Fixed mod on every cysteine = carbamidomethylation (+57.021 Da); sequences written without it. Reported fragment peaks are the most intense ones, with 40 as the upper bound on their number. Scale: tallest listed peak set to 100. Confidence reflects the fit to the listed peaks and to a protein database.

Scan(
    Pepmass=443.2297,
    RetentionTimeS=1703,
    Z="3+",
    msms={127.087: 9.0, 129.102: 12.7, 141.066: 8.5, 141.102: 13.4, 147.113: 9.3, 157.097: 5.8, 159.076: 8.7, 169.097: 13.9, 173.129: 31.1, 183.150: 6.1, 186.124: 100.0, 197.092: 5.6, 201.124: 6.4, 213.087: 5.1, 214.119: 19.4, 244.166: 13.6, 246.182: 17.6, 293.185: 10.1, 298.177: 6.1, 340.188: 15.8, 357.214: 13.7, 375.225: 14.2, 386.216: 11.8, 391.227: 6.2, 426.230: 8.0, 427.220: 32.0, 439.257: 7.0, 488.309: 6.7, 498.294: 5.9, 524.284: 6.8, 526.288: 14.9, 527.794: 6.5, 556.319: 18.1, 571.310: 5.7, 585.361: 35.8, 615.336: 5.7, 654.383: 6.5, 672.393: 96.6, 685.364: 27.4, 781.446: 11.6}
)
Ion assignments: y_1+ +K (147.113); y_2+ +P (244.166); y_5+ +IEE (615.336); y_9++ (527.794); y_10++ +S (571.310); y_1-H2O+ (129.102); a_2+ (159.076)
Best candidate: GESPDVKIEEPK (fairly high)
Formula: C57H94N14O22; Theoretical neutral mass: 1326.6667 Da; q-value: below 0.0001
Looks chimeric with: NVSPIEVK (2+), giving b_2+ (214.119); y_2+ (246.182); y_3+ (375.225); y_4+ (488.309); y_5+ (585.361); y_6+ (672.393)

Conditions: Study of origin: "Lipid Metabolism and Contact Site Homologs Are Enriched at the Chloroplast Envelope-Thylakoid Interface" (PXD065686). Derived from Lathyrus oleraceus. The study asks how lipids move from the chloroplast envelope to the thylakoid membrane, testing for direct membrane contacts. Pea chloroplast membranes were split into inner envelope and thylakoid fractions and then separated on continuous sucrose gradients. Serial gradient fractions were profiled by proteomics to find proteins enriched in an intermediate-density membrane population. Sample details: material: chloroplast membrane fraction; extract: sucrose gradient membrane fraction, in-gel tryptic digest. Proteolytic enzyme: trypsin. Source instrument: Orbitrap Eclipse.